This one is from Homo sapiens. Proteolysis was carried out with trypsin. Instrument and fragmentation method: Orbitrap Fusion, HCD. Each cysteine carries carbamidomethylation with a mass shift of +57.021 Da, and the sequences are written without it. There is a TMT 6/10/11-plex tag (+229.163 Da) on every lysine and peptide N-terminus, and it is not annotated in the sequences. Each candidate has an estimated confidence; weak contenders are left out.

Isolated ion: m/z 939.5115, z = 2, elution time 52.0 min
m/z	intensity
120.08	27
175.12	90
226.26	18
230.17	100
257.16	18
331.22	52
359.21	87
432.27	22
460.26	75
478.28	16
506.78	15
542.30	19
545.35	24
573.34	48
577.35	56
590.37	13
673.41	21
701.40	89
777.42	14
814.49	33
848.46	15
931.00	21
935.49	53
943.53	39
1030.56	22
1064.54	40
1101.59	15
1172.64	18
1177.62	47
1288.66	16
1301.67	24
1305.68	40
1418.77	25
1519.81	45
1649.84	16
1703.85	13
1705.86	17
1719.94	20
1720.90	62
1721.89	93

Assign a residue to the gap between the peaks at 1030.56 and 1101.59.
A gap of 71.03 fits alanine (A), residue mass 71.04.

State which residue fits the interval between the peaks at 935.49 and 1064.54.
Peak-to-peak difference 129.05; matches glutamate (E), residue mass 129.04.

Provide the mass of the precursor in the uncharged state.
The neutral mass is 1877.008 Da, from (m/z − 1.00728) × 2.

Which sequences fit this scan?
ETLQLESAAEVGFVR
How sure: 99%

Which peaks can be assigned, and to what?
175.12 y1
478.28 y4
577.35 y5
777.42 y7
848.46 y8
935.49 y9
1064.54 y10
1177.62 y11
1305.68 y12
1418.77 y13
1519.81 y14
359.21 b1
460.26 b2
573.34 b3
701.40 b4
814.49 b5
943.53 b6
1030.56 b7
1101.59 b8
1172.64 b9
1301.67 b10
257.16 y2-NH3
1288.66 y12-NH3
331.22 a1
432.27 a2
545.35 a3
673.41 a4
931.00 prec-NH3²⁺
120.08 immonium F
230.17 cleaved tag

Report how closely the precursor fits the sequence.
The theoretical value, m/z 939.5121, yields a relative error of -0.7 ppm.